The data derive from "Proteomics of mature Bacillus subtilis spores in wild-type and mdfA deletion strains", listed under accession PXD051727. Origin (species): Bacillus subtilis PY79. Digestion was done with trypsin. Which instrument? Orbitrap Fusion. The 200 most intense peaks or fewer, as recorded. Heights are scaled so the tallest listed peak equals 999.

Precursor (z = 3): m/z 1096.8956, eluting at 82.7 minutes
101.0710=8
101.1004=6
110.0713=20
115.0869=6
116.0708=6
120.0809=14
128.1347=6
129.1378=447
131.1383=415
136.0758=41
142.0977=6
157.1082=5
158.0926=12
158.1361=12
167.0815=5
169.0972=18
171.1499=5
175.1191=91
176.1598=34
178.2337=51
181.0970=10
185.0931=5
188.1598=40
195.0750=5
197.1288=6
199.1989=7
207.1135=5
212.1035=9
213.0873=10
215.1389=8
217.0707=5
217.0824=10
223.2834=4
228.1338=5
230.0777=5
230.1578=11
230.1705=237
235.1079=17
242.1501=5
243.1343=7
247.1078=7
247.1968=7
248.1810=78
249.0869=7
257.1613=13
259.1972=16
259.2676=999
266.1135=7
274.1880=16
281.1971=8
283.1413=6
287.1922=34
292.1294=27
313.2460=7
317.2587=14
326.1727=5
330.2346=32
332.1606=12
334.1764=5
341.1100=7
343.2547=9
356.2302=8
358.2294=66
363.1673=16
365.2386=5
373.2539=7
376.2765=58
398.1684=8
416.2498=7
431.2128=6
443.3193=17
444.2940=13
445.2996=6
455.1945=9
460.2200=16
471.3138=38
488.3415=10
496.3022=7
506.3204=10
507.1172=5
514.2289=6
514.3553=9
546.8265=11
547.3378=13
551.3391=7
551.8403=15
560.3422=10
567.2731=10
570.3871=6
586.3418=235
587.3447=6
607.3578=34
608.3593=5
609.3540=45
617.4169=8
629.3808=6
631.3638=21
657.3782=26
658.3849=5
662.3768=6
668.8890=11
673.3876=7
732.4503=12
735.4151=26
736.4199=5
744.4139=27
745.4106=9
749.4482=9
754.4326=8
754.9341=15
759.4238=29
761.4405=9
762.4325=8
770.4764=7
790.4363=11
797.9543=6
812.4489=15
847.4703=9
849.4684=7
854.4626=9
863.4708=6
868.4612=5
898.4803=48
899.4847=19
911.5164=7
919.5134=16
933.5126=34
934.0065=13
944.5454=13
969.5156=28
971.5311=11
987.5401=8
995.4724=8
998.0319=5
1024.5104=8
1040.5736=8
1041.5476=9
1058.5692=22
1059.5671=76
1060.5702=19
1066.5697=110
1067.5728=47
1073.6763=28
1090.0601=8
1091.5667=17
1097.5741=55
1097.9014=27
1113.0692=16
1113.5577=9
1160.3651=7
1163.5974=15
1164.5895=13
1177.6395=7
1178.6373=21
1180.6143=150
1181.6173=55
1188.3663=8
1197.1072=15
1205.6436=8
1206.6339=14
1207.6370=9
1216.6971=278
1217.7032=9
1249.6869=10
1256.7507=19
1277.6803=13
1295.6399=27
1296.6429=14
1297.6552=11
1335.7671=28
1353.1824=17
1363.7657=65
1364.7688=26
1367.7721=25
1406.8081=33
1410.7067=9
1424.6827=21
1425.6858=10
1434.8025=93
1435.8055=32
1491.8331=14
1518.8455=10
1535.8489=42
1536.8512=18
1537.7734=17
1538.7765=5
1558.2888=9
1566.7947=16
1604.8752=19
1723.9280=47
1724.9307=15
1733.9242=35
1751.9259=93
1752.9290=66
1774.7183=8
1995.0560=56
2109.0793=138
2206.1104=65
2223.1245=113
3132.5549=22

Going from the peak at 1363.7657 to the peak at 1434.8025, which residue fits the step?
The separation is 71.0368, consistent with alanine (A) at residue mass 71.0371.

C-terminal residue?
R, that is, arginine.

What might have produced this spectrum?
#1 [TMT6plex]-GALDASK[TMT6plex]DFATSELEDNPAYQYAVVR (99%)

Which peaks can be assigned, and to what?
101.07 = imm Q, 120.08 = imm F, 128.13 = reporter, 129.14 = reporter, 131.14 = reporter, 136.08 = imm Y, 157.11 = y1-H2O, 158.09 = y1-NH3, 169.10 = internal-PA, 175.12 = y1, 207.11 = internal-AY-CO, 212.10 = internal-NP, 215.14 = internal-EL-CO, 217.08 = internal-SE, 230.08 = internal-DN, 230.17 = whole tag, 235.11 = internal-AY, 243.13 = internal-EL, 257.16 = y2-NH3, 259.20 = a1, 274.19 = y2, 283.14 = internal-NPA, 287.19 = b1, 292.13 = internal-YQ, 330.23 = a2, 332.16 = internal-PAY, 334.18 = internal-YAV, 356.23 = y3-NH3, 358.23 = b2, 363.17 = internal-AYQ, 373.25 = y3, 398.17 = internal-DNPA, 431.21 = internal-TSEL, 443.32 = a3, 444.29 = y4, 445.30 = internal-SK[TMT6plex], 455.19 = internal-YQY, 460.22 = internal-PAYQ, 471.31 = b3, 551.34 = b7^2, 586.34 = b4, 587.34 = b4 13C, 607.36 = y5, 608.36 = y5 13C, 629.38 = a5, 631.36 = internal-DASK[TMT6plex], 657.38 = b5, 658.38 = b5 13C, 673.39 = b9-H2O^2, 735.42 = y6, 736.42 = y6 13C, 744.41 = b6, 745.41 = b6 13C, 759.42 = b11-H2O^2, 898.48 = y7, 899.48 = y7 13C, 969.52 = y8, 1066.57 = y9, 1067.57 = y9 13C, 1163.60 = y10-NH3, 1180.61 = y10, 1181.62 = y10 13C, 1216.70 = b8, 1217.70 = b8 13C, 1295.64 = y11, 1296.64 = y11 13C, 1297.66 = y11 13C2, 1335.77 = a9, 1363.77 = b9, 1364.77 = b9 13C, 1406.81 = a10, 1424.68 = y12, 1425.69 = y12 13C, 1434.80 = b10, 1435.81 = b10 13C, 1535.85 = b11, 1536.85 = b11 13C, 1537.77 = y13, 1538.78 = y13 13C, 1604.88 = b12-H2O, 1723.93 = a13, 1724.93 = a13 13C, 1733.92 = b13-H2O, 1751.93 = b13, 1752.93 = b13 13C, 2109.08 = b16, 2206.11 = b17-NH3, 2223.12 = b17

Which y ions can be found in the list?
y1, y2, y3, y4, y5, y6, y7, y8, y9, y10, y11, y12 and y13.